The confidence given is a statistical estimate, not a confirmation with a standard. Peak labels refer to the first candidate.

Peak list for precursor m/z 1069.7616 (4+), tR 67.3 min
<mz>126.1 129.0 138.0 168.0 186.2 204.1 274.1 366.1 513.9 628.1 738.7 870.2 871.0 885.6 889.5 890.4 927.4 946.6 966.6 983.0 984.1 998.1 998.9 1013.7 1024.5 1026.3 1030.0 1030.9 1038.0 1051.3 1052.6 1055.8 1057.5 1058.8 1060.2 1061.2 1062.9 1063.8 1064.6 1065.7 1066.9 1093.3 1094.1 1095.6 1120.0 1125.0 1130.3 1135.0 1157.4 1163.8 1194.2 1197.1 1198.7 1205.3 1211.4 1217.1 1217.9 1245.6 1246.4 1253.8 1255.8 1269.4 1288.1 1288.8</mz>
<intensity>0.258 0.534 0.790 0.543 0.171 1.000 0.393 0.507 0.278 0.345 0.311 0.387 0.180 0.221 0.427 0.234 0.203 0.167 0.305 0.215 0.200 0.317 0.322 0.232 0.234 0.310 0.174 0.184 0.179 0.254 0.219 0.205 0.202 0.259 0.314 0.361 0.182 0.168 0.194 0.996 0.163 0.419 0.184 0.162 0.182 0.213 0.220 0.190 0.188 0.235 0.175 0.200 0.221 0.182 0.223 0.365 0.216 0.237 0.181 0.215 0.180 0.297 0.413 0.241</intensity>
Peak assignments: no ion series assigned
Match: none found

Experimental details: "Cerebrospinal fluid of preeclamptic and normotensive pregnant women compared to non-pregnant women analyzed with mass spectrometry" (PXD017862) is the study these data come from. Material from Homo sapiens was analysed. Sample details: material: cerebrospinal fluid; clinical group: non-pregnant. Proteolysis: trypsin. Tandem mass spectra were obtained on Orbitrap Fusion Lumos by means of HCD fragmentation. Fragment m/z values are accurate only to about 0.5.